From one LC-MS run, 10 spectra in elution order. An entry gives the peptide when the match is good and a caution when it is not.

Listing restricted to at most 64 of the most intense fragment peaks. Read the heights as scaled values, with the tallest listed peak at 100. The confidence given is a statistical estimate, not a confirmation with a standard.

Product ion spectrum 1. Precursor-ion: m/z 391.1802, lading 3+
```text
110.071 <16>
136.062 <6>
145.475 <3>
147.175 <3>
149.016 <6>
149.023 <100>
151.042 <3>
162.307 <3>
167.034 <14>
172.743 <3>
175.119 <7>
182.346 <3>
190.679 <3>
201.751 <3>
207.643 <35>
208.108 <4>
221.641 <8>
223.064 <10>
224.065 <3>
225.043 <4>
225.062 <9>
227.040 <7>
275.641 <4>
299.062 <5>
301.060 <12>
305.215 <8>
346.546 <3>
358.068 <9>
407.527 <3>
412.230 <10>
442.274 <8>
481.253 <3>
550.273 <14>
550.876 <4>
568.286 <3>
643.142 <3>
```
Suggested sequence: [TMTpro]-HSS[Phospho]PM[Oxidation]GR 0.55; [TMTpro]-HS[Phospho]SPM[Oxidation]GR 0.25; other 0.20
Protein: CAP-Gly domain-containing linker protein 2 (CLIP2, Q9UDT6) | Neutral mass: 1170.519 Da
Assignments, taking the likeliest candidate: 110.071 imm. H; 175.119 y1+; 221.641 b1++; 305.215 cleaved tag; 412.230 y4-CH4SO+; 442.274 b1+

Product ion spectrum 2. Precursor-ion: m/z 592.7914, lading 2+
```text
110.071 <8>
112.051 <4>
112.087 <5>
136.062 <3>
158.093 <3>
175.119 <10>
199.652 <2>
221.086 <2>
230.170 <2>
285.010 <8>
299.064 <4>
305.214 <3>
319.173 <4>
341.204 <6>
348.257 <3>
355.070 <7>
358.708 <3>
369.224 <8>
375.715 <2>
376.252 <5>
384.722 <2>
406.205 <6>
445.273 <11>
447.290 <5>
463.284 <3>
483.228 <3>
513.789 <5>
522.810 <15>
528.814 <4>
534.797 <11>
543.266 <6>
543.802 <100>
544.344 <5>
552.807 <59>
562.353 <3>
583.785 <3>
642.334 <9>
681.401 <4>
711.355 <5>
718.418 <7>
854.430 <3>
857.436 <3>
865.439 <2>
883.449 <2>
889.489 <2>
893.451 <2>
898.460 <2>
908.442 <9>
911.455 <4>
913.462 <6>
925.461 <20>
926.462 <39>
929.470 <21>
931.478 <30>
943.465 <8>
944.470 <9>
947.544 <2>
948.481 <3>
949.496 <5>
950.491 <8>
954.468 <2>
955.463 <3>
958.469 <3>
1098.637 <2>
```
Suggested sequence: [TMTpro]-AS[Phospho]VHSSGR 0.99
Mods: a TMTpro tag on the N-terminus and phosphorylation on S2 | Molecular formula: C39[13C]7H79N14[15N]2O18P | Calculated monoisotopic mass: 1183.5671 Da | Mass error: +0.9 ppm | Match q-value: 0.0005 | Protein: FACT complex subunit SPT16 (SUPT16H, Q9Y5B9) | Neutral mass: 1183.568 Da
Assignments: 110.071 imm. H; 112.087 imm. R-NH3; 158.093 y1-NH3+; 175.119 y1+; 305.214 cleaved tag; 319.173 y3+; 341.204 b4-H3PO4++; 348.257 a1+; 376.252 b1+; 384.722 b5-H3PO4++; 406.205 y4+; 445.273 b2-H3PO4+; 543.266 y5+; 543.802 parent-H3PO4++; 544.344 b3-H3PO4+; 583.785 parent-H2O++; 642.334 y6+; 681.401 b4-H3PO4+; 711.355 y7-H3PO4+

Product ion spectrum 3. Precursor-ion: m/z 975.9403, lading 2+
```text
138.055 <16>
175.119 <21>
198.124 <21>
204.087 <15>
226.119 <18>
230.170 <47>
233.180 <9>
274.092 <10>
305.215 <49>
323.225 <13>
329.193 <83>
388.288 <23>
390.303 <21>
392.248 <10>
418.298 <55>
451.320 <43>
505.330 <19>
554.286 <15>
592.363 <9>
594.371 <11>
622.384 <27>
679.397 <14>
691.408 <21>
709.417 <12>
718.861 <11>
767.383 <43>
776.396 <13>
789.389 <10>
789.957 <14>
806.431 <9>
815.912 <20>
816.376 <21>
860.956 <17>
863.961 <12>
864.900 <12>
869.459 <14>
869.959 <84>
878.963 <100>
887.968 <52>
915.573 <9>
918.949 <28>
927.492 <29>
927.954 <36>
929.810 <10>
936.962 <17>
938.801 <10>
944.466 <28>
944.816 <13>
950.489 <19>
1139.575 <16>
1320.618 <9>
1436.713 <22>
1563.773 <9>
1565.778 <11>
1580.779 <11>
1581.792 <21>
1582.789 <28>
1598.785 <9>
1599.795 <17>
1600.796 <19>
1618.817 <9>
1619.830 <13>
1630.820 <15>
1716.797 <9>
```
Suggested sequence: [TMTpro]-LSSSS[Phospho]SNDS[Phospho]GNK[TMTpro] 0.55; [TMTpro]-LSSSSS[Phospho]NDS[Phospho]GNK[TMTpro] 0.30; [TMTpro]-LSSSS[Phospho]S[Phospho]NDSGNK[TMTpro] 0.05
Protein: Neuroblast differentiation-associated protein AHNAK (AHNAK, Q09666) | Neutral mass: 1949.866 Da
Assignments, taking the likeliest candidate: 305.215 cleaved tag; 390.303 a1+; 418.298 b1+; 451.320 y1+; 505.330 b2+; 592.363 b3+; 622.384 y3+; 679.397 b4+; 691.408 y4-H3PO4+; 789.389 y4+; 806.431 y5-H3PO4+

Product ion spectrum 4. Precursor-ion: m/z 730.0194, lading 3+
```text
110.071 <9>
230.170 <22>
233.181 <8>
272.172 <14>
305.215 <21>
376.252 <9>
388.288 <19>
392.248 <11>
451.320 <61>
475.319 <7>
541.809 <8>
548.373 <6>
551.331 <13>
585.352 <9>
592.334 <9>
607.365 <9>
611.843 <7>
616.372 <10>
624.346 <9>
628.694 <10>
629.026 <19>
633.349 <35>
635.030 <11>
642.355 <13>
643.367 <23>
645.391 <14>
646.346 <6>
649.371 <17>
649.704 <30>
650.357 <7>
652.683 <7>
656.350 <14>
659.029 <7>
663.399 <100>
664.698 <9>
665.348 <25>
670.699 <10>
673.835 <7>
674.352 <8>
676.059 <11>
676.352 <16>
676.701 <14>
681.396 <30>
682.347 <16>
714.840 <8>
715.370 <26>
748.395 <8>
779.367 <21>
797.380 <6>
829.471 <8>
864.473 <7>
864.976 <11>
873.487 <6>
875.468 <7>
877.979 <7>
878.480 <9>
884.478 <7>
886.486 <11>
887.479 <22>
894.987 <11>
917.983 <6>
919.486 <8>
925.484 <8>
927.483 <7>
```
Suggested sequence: [TMTpro]-SGM[Oxidation]NS[Phospho]PLRTT[Phospho]PDK[TMTpro] 0.75; [TMTpro]-SGM[Oxidation]NS[Phospho]PLRT[Phospho]TPDK[TMTpro] 0.10
Protein: Zinc finger protein 148 (ZNF148, Q9UQR1) | Neutral mass: 2187.036 Da
Assignments, taking the likeliest candidate: 305.215 cleaved tag; 392.248 b1+; 451.320 y1+; 607.365 y8-H3PO4++; 645.391 y3-H2O+; 646.346 b4-CH4SO+; 656.350 y8++; 663.399 y3+; 779.367 b5-H3PO4+

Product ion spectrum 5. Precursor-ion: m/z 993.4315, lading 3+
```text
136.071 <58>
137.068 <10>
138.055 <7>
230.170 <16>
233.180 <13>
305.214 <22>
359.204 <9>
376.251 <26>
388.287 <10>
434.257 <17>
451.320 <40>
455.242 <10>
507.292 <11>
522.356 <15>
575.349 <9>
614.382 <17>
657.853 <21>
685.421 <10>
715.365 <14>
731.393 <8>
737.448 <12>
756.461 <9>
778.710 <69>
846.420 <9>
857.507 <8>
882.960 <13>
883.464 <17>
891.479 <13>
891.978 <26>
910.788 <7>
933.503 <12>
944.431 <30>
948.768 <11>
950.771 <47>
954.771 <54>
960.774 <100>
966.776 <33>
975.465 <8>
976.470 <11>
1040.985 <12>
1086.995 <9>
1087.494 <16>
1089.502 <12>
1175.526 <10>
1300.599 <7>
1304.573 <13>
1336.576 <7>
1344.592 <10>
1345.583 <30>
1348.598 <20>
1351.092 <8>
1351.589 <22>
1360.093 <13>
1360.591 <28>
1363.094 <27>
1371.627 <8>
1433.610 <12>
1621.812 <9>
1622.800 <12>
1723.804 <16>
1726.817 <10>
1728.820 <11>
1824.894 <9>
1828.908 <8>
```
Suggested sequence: [Acetyl]-SSSSSS[Phospho]PRETYEEDREYESQAK[TMTpro] 0.20; [Acetyl]-SS[Phospho]SSSSPRETYEEDREYESQAK[TMTpro] 0.15; [Acetyl]-S[Phospho]SSSSSPRETYEEDREYESQAK[TMTpro] 0.15; [Acetyl]-SSSS[Phospho]SSPRETYEEDREYESQAK[TMTpro] 0.15; other 0.35
Neutral mass: 2977.273 Da
Assignments, taking the likeliest candidate: 305.214 cleaved tag; 451.320 y1+; 522.356 y2+; 657.853 y8++; 715.365 y9++; 737.448 y4+; 960.774 parent-H3PO4+++; 976.470 y13++; 1040.985 y14++

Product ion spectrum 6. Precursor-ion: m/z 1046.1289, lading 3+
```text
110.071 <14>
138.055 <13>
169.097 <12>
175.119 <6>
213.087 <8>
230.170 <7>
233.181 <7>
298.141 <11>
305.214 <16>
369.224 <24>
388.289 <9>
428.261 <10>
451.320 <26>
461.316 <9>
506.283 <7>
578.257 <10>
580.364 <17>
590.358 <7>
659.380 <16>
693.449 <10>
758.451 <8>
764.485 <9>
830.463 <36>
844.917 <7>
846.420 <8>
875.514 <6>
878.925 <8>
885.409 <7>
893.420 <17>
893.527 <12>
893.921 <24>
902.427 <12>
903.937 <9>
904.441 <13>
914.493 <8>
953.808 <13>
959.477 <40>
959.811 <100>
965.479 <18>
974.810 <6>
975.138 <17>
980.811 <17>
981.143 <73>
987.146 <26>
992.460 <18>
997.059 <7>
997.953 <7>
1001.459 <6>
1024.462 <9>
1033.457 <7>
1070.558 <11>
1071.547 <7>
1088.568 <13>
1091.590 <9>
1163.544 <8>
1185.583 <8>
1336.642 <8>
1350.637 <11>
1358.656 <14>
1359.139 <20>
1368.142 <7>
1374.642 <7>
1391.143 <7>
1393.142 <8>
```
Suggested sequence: [TMTpro]-RES[Phospho]VAS[Phospho]GDDRAEEDM[Oxidation]DEAIEK[TMTpro] 0.90
Mods: a TMTpro tag on the N-terminus, phosphorylation on S3, phosphorylation on S6, oxidation on M15 and a TMTpro tag on K21 | Molecular formula: C108[13C]14H202N30[15N]4O55P2S | Calculated monoisotopic mass: 3135.3602 Da | Mass error: +1.5 ppm | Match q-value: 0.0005 | Protein: Microtubule-associated protein 1B (MAP1B, P46821) | Neutral mass: 3135.365 Da
Assignments: 305.214 cleaved tag; 451.320 y1+; 461.316 b1+; 580.364 y2+; 590.358 b2+; 659.380 b3-H3PO4+; 693.449 y3+; 758.451 b4-H3PO4+; 764.485 y4+; 875.514 y5-H2O+; 893.527 y5+; 1091.590 y7-CH4SO+

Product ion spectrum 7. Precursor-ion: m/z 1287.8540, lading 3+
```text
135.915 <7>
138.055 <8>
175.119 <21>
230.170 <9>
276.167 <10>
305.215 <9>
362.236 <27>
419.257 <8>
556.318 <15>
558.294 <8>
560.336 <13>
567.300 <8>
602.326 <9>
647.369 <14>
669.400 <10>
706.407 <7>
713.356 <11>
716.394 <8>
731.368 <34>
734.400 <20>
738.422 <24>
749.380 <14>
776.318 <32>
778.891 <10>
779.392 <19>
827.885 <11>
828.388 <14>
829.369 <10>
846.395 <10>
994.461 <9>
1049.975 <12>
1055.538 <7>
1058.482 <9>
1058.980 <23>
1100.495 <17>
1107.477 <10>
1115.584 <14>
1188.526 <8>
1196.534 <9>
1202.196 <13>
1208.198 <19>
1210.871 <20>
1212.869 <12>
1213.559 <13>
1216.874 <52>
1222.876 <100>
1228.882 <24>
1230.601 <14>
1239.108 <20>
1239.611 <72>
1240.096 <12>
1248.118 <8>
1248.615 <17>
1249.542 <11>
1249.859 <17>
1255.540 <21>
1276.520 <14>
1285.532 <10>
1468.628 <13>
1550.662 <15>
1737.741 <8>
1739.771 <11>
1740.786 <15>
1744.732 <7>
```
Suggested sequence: [TMTpro]-GPTSSPC[Carbamidomethyl]EEEGDEGEEDRT[Phospho]SDLRDEASS[Phospho]VTR 0.25; [TMTpro]-GPTSSPC[Carbamidomethyl]EEEGDEGEEDRT[Phospho]SDLRDEAS[Phospho]SVTR 0.25; [TMTpro]-GPTSSPC[Carbamidomethyl]EEEGDEGEEDRTS[Phospho]DLRDEASS[Phospho]VTR 0.20; [TMTpro]-GPTSSPC[Carbamidomethyl]EEEGDEGEEDRTS[Phospho]DLRDEAS[Phospho]SVTR 0.15; other 0.15
Protein: Zinc finger CCCH domain-containing protein 18 (ZC3H18, Q86VM9) | Neutral mass: 3860.540 Da
Assignments, taking the likeliest candidate: 175.119 y1+; 276.167 y2+; 305.215 cleaved tag; 362.236 b1+; 558.294 y10-H3PO4++; 560.336 b3+; 602.326 y6-H3PO4+; 647.369 b4+; 706.407 a5+; 716.394 b5-H2O+; 731.368 y7-H3PO4+; 734.400 b5+; 827.885 y14-H3PO4++; 828.388 y14-H3PO4++ isotope; 846.395 y8-H3PO4+; 1107.477 y19-H3PO4++; 1115.584 y10-H3PO4+; 1196.534 y10-NH3+; 1213.559 y10+; 1230.601 y11-H3PO4+; 1550.662 b12+

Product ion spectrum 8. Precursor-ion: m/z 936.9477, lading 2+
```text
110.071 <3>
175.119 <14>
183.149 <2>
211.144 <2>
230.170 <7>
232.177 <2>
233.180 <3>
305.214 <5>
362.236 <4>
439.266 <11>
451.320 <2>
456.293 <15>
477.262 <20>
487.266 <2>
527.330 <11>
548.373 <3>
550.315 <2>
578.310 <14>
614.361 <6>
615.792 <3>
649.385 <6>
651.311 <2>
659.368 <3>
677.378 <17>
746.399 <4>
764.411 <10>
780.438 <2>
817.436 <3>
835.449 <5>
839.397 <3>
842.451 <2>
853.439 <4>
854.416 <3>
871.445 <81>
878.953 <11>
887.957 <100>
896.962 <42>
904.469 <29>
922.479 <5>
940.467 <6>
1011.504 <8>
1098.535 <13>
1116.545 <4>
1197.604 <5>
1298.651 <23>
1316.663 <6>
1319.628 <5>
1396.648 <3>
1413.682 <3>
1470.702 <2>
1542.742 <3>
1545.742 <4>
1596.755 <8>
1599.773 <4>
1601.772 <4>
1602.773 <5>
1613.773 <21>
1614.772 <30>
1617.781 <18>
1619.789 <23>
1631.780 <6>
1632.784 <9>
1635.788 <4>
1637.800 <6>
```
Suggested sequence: [TMTpro]-GDTVSAS[Phospho]PC[Carbamidomethyl]SAPLAR 0.99
Mods: a TMTpro tag on the N-terminus, phosphorylation on S7 and carbamidomethylation on C9 | Molecular formula: C68[13C]7H127N20[15N]2O29PS | Calculated monoisotopic mass: 1871.8773 Da | Mass error: +1.9 ppm | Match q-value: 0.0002 | Protein: Superkiller complex protein 2 (SKIC2, Q15477) | Neutral mass: 1871.881 Da
Assignments: 175.119 y1+; 183.149 int PL-CO; 211.144 int PL; 305.214 cleaved tag; 362.236 b1+; 439.266 y4-NH3+; 456.293 y4+; 477.262 b2+; 527.330 y5+; 550.315 a3+; 578.310 b3+; 614.361 y6+; 649.385 a4+; 659.368 b4-H2O+; 677.378 b4+; 746.399 b5-H2O+; 764.411 b5+; 817.436 b6-H2O+; 835.449 b6+; 853.439 y8-H2O+; 854.416 y8-NH3+; 871.445 y8+; 887.957 parent-H3PO4++; 904.469 b7-H3PO4+; 940.467 y9-H3PO4+; 1011.504 y10-H3PO4+; 1098.535 y11-H3PO4+; 1197.604 y12-H3PO4+; 1298.651 y13-H3PO4+; 1319.628 b11-H3PO4+; 1413.682 y14-H3PO4+

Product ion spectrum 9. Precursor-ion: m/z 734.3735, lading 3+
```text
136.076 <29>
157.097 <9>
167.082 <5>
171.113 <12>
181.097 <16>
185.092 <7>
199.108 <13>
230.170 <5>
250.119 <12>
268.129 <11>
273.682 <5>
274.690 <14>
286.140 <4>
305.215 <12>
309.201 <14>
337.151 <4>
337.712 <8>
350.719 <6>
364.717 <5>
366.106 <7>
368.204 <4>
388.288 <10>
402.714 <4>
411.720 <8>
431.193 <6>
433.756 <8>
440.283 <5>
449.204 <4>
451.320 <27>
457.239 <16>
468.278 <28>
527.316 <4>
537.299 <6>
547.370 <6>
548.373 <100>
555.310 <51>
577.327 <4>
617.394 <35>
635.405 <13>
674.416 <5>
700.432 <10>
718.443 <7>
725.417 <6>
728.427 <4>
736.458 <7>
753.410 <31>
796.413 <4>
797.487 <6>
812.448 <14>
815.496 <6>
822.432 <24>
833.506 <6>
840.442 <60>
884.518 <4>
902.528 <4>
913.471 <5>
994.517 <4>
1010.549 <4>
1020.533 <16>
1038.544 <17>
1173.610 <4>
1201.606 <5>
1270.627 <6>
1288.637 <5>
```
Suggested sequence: [TMTpro]-YSPTSPTYSPTS[Phospho]PK[TMTpro] 0.85; [TMTpro]-YSPTSPTYSPT[Phospho]SPK[TMTpro] 0.10
Mods: a TMTpro tag on the N-terminus, phosphorylation on S12 and a TMTpro tag on K14 | Molecular formula: C84[13C]14H152N17[15N]4O33P | Calculated monoisotopic mass: 2200.0950 Da | Mass error: +1.7 ppm | Protein: DNA-directed RNA polymerase II subunit RPB1 (POLR2A, P24928) | Neutral mass: 2200.099 Da
Assignments, taking the likeliest candidate: 136.076 imm. Y; 157.097 int SP-CO; 167.082 int SP-H2O; 171.113 int PT-CO; 181.097 int PT-H2O; 185.092 int SP; 199.108 int PT; 268.129 int SPT-H2O; 274.690 y2++; 286.140 int SPT; 305.215 cleaved tag; 309.201 y3-H3PO4++; 366.106 int PTS[Phospho]; 440.283 a1+; 449.204 int SPTY; 451.320 y1+; 457.239 y5++; 468.278 b1+; 527.316 a2+; 537.299 b2-H2O+; 548.373 y2+; 555.310 b2+; 617.394 y3-H3PO4+; 718.443 y4-H3PO4+; 725.417 a4+; 753.410 b4+; 812.448 a5+; 815.496 y5-H3PO4+; 822.432 b5-H2O+; 840.442 b5+; 902.528 y6-H3PO4+; 913.471 y5+; 1010.549 a7+; 1020.533 b7-H2O+; 1038.544 b7+; 1173.610 a8+; 1201.606 b8+; 1270.627 b9-H2O+; 1288.637 b9+

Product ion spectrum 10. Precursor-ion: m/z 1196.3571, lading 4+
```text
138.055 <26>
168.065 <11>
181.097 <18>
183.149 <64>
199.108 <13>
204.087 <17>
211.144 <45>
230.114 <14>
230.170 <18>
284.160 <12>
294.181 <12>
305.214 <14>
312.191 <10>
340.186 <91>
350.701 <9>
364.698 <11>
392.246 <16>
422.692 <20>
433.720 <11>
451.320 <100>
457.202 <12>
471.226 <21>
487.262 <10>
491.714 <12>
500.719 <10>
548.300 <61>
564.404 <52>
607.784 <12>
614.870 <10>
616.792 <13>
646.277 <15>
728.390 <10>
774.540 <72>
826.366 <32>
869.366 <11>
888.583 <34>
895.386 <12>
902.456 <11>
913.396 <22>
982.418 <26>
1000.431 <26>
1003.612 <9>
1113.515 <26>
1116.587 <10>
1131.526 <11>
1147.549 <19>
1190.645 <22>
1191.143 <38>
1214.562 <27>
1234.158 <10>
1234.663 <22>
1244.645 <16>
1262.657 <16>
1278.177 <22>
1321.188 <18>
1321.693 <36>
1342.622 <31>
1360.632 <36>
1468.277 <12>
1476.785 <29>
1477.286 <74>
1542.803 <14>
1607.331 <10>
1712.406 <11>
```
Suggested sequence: [TMTpro]-SSS[Phospho]PTSSLTQPIEMPTLSSSPTEERPTVGPGQQDNPLLK[TMTpro] 0.60; [TMTpro]-SS[Phospho]SPTSSLTQPIEMPTLSSSPTEERPTVGPGQQDNPLLK[TMTpro] 0.25
Protein: Lysine-specific demethylase 3B (KDM3B, Q7LBC6) | Neutral mass: 4781.399 Da
Assignments, taking the likeliest candidate: 181.097 int PT-H2O; 183.149 int PI-CO; 199.108 int PT; 211.144 int PI; 230.114 int TQ; 294.181 int PTL-H2O; 305.214 cleaved tag; 312.191 int PTL; 340.186 int PIE; 392.246 b1+; 451.320 y1+; 471.226 int PIEM; 548.300 b3-H3PO4+; 564.404 y2+; 646.277 b3+; 774.540 y4+; 826.366 b5-H2O+; 888.583 y5+; 913.396 b6-H2O+; 1000.431 b7-H2O+; 1003.612 y6+; 1113.515 b8-H2O+; 1131.526 b8+; 1190.645 y19++; 1191.143 y19++ isotope; 1214.562 b9-H2O+; 1234.158 y20++; 1234.663 y20++ isotope; 1262.657 b10-H3PO4+; 1321.188 y22++; 1321.693 y22++ isotope; 1342.622 b10-H2O+; 1360.632 b10+; 1468.277 y25-NH3++; 1476.785 y25++; 1477.286 y25++ isotope

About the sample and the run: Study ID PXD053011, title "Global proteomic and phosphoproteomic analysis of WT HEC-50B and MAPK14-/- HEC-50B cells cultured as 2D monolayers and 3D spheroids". Material from Homo sapiens was analysed. CSK lysis, reduction/alkylation, LysC/trypsin digestion, TMTpro 16plex labelling, pooling, high pH reversed-phase fractionation, Fe-NTA phosphopeptide enrichment; nanoLC on Aurora C18, 100 min gradient, Orbitrap Exploris 480 turboTMTpro, HCD. Conditions of this sample: strain: HEC-50B; material: cells; time: 12 days culture; extract: phosphopeptides (Fe-NTA enrichment); mixed conditions: wild type and MAPK14 knockout, 2D monolayer and 3D spheroid; fraction: 1. The protease here was trypsin. The instrument in this experiment was Orbitrap Exploris 480; ions were fragmented by HCD.